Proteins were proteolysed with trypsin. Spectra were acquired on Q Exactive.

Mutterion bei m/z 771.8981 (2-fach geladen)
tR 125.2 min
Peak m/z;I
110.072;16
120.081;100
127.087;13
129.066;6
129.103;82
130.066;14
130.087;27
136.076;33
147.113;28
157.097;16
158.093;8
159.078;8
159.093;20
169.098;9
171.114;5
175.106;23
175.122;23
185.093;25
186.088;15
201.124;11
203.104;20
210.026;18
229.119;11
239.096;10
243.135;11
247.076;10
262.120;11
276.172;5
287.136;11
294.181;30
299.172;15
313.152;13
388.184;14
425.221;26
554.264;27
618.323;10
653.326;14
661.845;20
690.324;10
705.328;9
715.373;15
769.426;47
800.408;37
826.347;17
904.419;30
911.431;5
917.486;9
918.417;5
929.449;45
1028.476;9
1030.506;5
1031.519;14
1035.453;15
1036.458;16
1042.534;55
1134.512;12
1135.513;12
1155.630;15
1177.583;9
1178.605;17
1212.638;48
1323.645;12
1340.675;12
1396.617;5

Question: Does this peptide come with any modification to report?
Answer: No, nothing to report.

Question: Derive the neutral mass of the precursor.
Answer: From (m/z − 1.00728) × 2 we get 1541.782 Da.

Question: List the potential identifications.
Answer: TTQGLLEFVEMFK (very high)

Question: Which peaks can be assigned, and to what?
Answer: 120.081 [Imm-F]; 129.103 [y1-H2O]; 130.087 [y1-NH3]; 147.113 [y1]; 158.093 [QG-CO internal]; 171.114 [GL internal]; 175.106 [a2]; 185.093 [b2-H2O]; 186.088 [QG internal]; 201.124 [VE-CO internal]; 203.104 [b2]; 229.119 [VE internal]; 243.135 [LE internal]; 276.172 [y2-H2O]; 287.136 [TQG internal]; 294.181 [y2]; 299.172 [QGL internal]; 313.152 [b3-H2O]; 388.184 [b4]; 425.221 [y3]; 554.264 [y4]; 653.326 [y5]; 661.845 [y11-H2O^2]; 800.408 [y6]; 911.431 [y7-H2O]; 929.449 [y7]; 1042.534 [y8]; 1155.630 [y9]; 1212.638 [y10]; 1323.645 [y11-NH3]; 1340.675 [y11]
Probably mixed in: RFEAGEVDMVFNFPASELPR (3+), giving 690.324 [b6]; 769.426 [y7]; 904.419 [b8]; 1035.453 [b9]